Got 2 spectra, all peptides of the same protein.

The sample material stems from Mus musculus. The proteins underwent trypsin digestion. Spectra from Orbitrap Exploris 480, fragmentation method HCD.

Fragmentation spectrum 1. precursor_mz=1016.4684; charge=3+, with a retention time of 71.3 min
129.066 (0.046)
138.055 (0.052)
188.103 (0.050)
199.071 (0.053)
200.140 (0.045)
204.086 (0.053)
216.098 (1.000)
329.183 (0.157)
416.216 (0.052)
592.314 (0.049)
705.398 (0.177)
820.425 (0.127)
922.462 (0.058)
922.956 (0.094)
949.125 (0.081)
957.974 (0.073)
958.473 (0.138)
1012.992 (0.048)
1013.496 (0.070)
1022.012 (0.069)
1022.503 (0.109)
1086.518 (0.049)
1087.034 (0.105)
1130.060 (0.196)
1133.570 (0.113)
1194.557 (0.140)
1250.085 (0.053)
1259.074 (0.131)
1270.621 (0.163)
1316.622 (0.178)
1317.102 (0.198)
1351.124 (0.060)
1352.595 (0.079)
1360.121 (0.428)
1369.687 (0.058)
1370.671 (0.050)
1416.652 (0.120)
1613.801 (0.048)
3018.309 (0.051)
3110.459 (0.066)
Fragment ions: y5 (592.314) | y6 +L (705.398) | y7 +N(deam) (820.425) | y10 +NAQ (1133.570) | y11 +H (1270.621) | y12 +V (1369.687) | y14 +ML (1613.801) | y16^2 +TE (922.462) | y17^2 +A (957.974) | y18^2 +Q (1022.012) | y19^2 +E (1086.518) | y20^2 +S (1130.060) | y21^2 +E (1194.557) | y22^2 +E (1259.074) | y23^2 +D (1316.622) | y24^2 +S (1360.121) | y25^2 +I (1416.652) | b2 +TN (216.098) | b3 +I (329.183) | b4 +S (416.216) | y18-H2O^2 (1012.992) | y18-NH3^2 (1013.496) | y22-H2O^2 (1250.085) | y24-H2O^2 (1351.124) | b2-NH3 (199.071) | a2 (188.103) | y16^2 M+1 (922.956) | y17^2 M+1 (958.473)
Rank 1: TNISDEESEQATEMLVHNAQN(deam)LMQSVK (98%)

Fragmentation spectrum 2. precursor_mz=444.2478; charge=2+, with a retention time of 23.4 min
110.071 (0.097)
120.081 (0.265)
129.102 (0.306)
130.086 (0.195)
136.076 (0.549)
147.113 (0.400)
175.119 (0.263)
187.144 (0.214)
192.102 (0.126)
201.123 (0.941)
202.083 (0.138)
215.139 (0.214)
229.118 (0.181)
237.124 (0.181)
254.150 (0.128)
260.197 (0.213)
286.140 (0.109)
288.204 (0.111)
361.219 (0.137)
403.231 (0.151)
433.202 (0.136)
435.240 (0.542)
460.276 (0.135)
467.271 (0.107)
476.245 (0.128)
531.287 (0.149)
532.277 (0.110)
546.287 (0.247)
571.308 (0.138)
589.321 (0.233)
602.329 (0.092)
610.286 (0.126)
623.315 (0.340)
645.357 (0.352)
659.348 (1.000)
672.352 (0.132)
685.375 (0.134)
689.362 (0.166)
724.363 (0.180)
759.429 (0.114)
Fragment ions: y1 +K (147.113) | y2 +L (260.197) | y4 +EA (460.276) | y5 +E (589.321) | y7 +GI (759.429) | y1-H2O (129.102) | y1-NH3 (130.086) | y5-H2O (571.308) | y6-NH3 (685.375) | b6-H2O (610.286) | parent-H2O^2 (435.240)
Rank 1: QGIEEALK (99%)

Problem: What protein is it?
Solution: Vinculin (Vcl, Q64727).

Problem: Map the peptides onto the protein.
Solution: QGIEEALK (221-228), TNISDEESEQATEMLVHNAQNLMQSVK (1009-1035).

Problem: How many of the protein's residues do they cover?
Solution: They account for 35 of the protein's 1066 residues (3%).